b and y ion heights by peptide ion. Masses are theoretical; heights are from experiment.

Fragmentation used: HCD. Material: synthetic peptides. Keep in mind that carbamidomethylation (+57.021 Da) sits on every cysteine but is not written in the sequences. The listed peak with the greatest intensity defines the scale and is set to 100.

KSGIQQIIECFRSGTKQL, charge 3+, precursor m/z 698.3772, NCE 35
132.102	33	y1
216.134	21	b2
257.653	7	b5 2+
260.160	36	y2
273.156	10	b3
321.682	14	b6 2+
378.224	7	b7 2+
388.255	7	y3
514.298	31	b5
548.782	10	y9 2+
613.303	5	y10 2+
642.357	67	b6
669.845	10	y11 2+
726.387	7	y12 2+
730.888	7	b12 2+
755.441	57	b7
774.404	5	b13 2+
790.417	10	y13 2+
853.438	38	b15 2+
854.446	21	y14 2+
868.525	14	b8
917.486	100	b16 2+
936.526	14	y8
939.499	7	y16 2+
981.515	5	b17 2+
983.015	12	y17 2+
997.568	7	b9
1096.557	21	y9
1225.599	31	y10
1304.667	5	b11
1338.683	29	y11

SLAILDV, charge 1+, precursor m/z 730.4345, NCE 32
201.123	28	b2
233.113	6	y2
272.160	100	b3
346.197	5	y3
385.245	34	b4
459.281	2	y4
498.329	4	b5
613.356	2	b6

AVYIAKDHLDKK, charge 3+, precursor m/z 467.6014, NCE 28
147.113	6	y1
171.113	19	b2
275.208	18	y2
320.692	1	y5 2+
334.176	6	b3
390.235	3	y3
442.253	4	y7 2+
447.260	1	b4
477.772	29	y8 2+
503.319	3	y4
534.314	29	y9 2+
563.798	3	b10 2+
615.846	100	y10 2+
640.378	6	y5
665.380	5	y11 2+
755.405	5	y6
883.500	3	y7
954.537	11	y8

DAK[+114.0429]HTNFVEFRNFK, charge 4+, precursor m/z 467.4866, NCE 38
147.113	47	y1
187.071	22	b2
261.124	3	b6 3+
294.181	16	y2
310.147	2	b7 3+
334.162	7	b5 2+
343.170	3	b8 3+
356.200	50	y5 2+
408.224	12	y3
420.722	29	y6 2+
470.256	35	y7 2+
480.246	4	y11 3+
525.255	3	b12 3+
543.790	21	y8 2+
564.325	16	y4
566.268	6	b4
574.278	5	b13 3+
600.812	11	y9 2+
651.336	21	y10 2+
667.316	12	b5
711.394	74	y5
719.865	20	y11 2+
840.436	100	y6
939.505	40	y7
1027.496	3	b8
1086.573	12	y8
1200.616	7	y9
1301.664	7	y10

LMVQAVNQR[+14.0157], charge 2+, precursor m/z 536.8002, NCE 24
189.135	5	y1
245.132	97	b2
317.193	6	y2
344.200	24	b3
365.204	16	y6 2+
414.738	83	y7 2+
431.236	32	y3
472.259	11	b4
480.258	15	y8 2+
530.305	49	y4
543.296	12	b5
601.342	100	y5
642.364	6	b6
729.400	98	y6
756.407	1	b7
828.469	87	y7
959.509	6	y8